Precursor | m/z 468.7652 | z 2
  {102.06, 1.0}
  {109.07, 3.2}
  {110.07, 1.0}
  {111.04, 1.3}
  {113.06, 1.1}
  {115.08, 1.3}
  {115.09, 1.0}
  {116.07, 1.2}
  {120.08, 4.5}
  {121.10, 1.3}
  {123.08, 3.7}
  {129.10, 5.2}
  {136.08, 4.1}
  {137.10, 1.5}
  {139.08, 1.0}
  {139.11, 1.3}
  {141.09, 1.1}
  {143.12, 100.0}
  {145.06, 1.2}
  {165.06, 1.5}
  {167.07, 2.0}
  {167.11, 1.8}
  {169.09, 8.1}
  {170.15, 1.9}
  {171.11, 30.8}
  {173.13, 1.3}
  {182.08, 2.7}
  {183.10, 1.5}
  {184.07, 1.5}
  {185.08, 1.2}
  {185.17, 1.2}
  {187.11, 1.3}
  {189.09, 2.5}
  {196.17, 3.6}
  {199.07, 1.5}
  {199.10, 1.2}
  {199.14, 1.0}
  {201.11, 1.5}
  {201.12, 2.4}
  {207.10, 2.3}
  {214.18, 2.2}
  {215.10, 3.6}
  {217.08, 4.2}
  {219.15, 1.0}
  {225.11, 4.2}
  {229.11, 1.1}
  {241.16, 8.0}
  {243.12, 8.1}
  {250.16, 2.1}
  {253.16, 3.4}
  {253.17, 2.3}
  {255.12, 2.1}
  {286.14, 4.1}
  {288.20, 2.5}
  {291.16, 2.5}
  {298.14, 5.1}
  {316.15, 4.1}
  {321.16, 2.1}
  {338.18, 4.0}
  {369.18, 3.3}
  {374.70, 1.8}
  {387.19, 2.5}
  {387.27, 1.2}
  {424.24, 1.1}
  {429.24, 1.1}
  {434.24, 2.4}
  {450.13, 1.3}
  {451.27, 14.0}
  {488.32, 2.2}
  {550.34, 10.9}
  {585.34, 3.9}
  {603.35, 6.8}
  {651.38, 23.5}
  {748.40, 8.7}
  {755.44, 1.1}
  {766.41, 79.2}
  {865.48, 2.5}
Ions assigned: {"182.08": "y1 +Y", "338.18": "y2 +R", "451.27": "y3 +L", "550.34": "y4 +V", "651.38": "y5 +T", "766.41": "y6 +D", "865.48": "y7 +V", "171.11": "b2 +AV", "286.14": "b3 +D", "387.19": "b4 +T", "755.44": "b7 +VLR", "321.16": "y2-17", "434.24": "y3-17", "748.40": "y6-18", "374.70": "y6-18^2", "424.24": "y7-18^2", "369.18": "b4-18", "143.12": "a2", "173.13": "internal TV-28", "187.11": "internal VD-28", "189.09": "internal DT-28", "199.07": "internal DT-18", "201.12": "internal TV", "215.10": "internal VD", "217.08": "internal DT", "298.14": "internal VDT-18", "316.15": "internal VDT", "429.24": "internal DTVL", "136.08": "imm(Y)"}
Peptide: AVDTVLRY
Probability: 0.99
Mods: none
Formula: C42H69N11O13
Theoretical neutral mass: 935.5076 Da
Precursor error: +8.8 ppm
Share of listed intensity explained: 74%
Backbone bonds with an ion: 7 of 7
Taxon: Mus musculus
Precursor neutral mass: 935.516 Da

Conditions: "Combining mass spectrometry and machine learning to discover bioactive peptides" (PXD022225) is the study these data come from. Material from Mus musculus was analysed. The sample: material: brain; strain: C57BL/KS; genotype: Lepr db/+; health: lean control; time: age 15 weeks. Enzyme field: none; sample not digested. The experiment used HCD for fragmentation.